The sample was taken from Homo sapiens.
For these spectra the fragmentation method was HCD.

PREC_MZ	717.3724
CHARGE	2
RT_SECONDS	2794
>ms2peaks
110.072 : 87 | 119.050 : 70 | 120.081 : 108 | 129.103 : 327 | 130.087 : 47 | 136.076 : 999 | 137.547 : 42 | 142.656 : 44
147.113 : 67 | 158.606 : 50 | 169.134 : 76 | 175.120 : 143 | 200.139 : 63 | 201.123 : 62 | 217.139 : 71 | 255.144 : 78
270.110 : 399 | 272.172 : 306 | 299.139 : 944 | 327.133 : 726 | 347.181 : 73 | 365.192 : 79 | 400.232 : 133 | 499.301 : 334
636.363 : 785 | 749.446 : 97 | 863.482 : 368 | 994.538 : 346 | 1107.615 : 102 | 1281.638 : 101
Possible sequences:
1. YYLMNIHVQPR 99%
Modified residues: none
Formula: C66H100N18O16S
Error: +1.2 ppm
Matched intensity: 78%
Bond coverage: 9 of 10
Peak labels: 110.07 H immonium, 136.08 Y immonium, 175.12 y1, 255.14 y2-NH3, 272.17 y2, 299.14 a2, 327.13 b2, 365.19 NIH internal, 400.23 y3, 499.30 y4, 636.36 y5, 749.45 y6, 863.48 y7, 994.54 y8, 1107.62 y9